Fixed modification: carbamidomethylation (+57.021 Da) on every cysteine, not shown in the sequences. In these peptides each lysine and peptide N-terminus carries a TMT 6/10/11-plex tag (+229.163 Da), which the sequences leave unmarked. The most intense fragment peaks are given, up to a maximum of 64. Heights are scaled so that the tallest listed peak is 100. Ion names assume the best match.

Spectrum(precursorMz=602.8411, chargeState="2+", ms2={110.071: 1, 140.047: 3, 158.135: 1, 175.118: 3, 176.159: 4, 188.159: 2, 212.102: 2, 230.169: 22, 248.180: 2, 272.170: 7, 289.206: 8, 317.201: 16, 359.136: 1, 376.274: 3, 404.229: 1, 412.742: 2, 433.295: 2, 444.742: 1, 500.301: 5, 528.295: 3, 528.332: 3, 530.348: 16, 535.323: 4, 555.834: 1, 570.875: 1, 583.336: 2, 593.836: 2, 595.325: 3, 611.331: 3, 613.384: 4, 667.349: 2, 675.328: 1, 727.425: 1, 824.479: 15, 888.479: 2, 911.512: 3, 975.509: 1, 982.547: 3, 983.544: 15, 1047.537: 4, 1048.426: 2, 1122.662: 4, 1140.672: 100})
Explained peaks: {"y1 +K": 376.274, "y2 +G": 433.295, "y3 +P": 530.348, "y6 +PNM(+15.99)": 888.479, "y6^2": 444.742, "b1 +S": 317.201, "b3 +PN": 528.295, "b4 +M(+15.99)": 675.328, "y4-CH4SO": 613.384, "y5-CH4SO": 727.425, "y6-CH4SO": 824.479, "y6-CH4SO^2": 412.742, "b4-CH4SO": 611.331, "a1": 289.206, "a3": 500.301, "prec-H2O^2": 593.836, "internal PNM(+15.99)": 359.136, "intact tag": 230.169}
Peptide call: SPNM(+15.99)PGK (high, 98%)
Modified residues: oxidation on M4 | Formula: C46[13C]8H91N11[15N]2O15S | Calculated monoisotopic mass: 1203.6687 Da | Error: -0.9 ppm | Order not shown by the fragments: P2-N3

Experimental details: The analysed material came from Nematostella vectensis. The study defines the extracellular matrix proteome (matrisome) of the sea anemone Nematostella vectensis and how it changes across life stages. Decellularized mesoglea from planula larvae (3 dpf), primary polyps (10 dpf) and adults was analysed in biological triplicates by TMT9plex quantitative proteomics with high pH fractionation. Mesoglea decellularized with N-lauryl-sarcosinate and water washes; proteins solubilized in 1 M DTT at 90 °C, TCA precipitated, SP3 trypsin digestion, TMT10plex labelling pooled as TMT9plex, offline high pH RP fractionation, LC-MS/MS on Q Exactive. Recorded for this sample: material: decellularized mesoglea (extracellular matrix). Digested with trypsin. The data come from Q Exactive.